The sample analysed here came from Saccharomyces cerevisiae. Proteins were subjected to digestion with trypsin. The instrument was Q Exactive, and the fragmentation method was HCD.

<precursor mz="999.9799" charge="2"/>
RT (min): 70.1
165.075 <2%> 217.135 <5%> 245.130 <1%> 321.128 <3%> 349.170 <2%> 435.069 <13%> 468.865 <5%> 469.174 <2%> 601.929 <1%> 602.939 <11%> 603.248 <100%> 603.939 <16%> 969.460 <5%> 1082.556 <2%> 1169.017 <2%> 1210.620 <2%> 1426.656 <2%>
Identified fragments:
349.170,y3 +SDK
969.460,y8
1082.556,y9 +I
1210.620,y10 +Q
245.130,b2 +MI
217.135,a2
Possible sequences:
- MIEQASEQITQMFLSDK (90%)
Mods: none
Calculated mass: 1997.9438 Da
Mass error: +0.7 ppm
Share of listed intensity explained: 10%
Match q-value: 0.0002
Measured neutral mass: 1997.945 Da
Order not shown by the fragments: M1-I2, E3-E7, T10-L14, S15-K17